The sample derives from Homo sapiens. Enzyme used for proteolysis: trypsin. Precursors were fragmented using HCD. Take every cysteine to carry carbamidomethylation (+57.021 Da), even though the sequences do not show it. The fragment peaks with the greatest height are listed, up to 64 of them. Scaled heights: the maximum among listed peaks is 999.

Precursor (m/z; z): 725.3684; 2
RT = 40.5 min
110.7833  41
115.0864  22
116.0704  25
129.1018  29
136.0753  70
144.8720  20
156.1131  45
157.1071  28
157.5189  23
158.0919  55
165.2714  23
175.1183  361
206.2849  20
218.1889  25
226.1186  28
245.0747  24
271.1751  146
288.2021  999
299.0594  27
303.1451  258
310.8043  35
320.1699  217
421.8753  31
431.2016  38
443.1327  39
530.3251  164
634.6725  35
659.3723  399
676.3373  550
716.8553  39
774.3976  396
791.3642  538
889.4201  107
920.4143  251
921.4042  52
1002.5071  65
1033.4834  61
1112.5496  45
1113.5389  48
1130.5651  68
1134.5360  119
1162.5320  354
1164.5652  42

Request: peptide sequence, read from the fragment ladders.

Precursor: m/z 725.3684; charge: 2+; neutral mass: 1448.722 Da.

From a start of water plus a proton (19.018), the y ions read from the C-terminal end:
y1 175.1183: +156.1005 = R
y2 288.2021: +113.0838 = L/I
y4 530.3251: +242.1230 = a gap that fits E + L/I, or K + N (order open)
y5 659.3723: +129.0472 = E
y6 774.3976: +115.0253 = D
y7 889.4201: +115.0225 = D
y8 1002.5071: +113.0870 = L/I
y9 1130.5651: +128.0580 = Q
MH+ minus the last y ion: 319.16 = a gap that fits R + Y (order open)

b series, N-terminal end first, starting from the mass of a proton (1.007):
b2 320.1699: +319.1626 = a gap that fits R + Y (order open)
b 676.3373: +356.1674 = an unassigned stretch
b 791.3642: +115.0269 = D
b 920.4143: +129.0501 = E
b 1033.4834: +113.0691 = L/I
b 1162.5320: +129.0486 = E
Mass difference, last b ion to MH+ minus H2O: 269.19 = a gap that fits L/I + R (order open)

Reading, N- to C-terminus: [gap 319.1626]QLDDELELR (unresolved stretches are given as masses). Any L could be I.

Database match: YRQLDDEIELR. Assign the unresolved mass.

YR accounts for the 319.1626 gap (calc. 319.164).
Total: 1448.726 Da calculated, 1448.722 Da from the precursor.

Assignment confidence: 99%
Interpreted peaks: 288.2021 is y2, 676.3373 is b5, 791.3642 is b6, 659.3723 is y5, 774.3976 is y6, 175.1183 is y1, 1162.5320 is b9, 303.1451 is b2-NH3, 920.4143 is b7, 320.1699 is b2, 530.3251 is y4, 271.1751 is y2-NH3, 1134.5360 is a9, 889.4201 is y7, 136.0753 is immonium Y, 1130.5651 is y9, 1002.5071 is y8, 1033.4834 is b8, 158.0919 is y1-NH3, 1113.5389 is y9-NH3, 1112.5496 is y9-H2O, 716.8553 is parent-NH3²⁺, 431.2016 is b3-NH3, 157.1071 is y1-H2O, 245.0747 is DE internal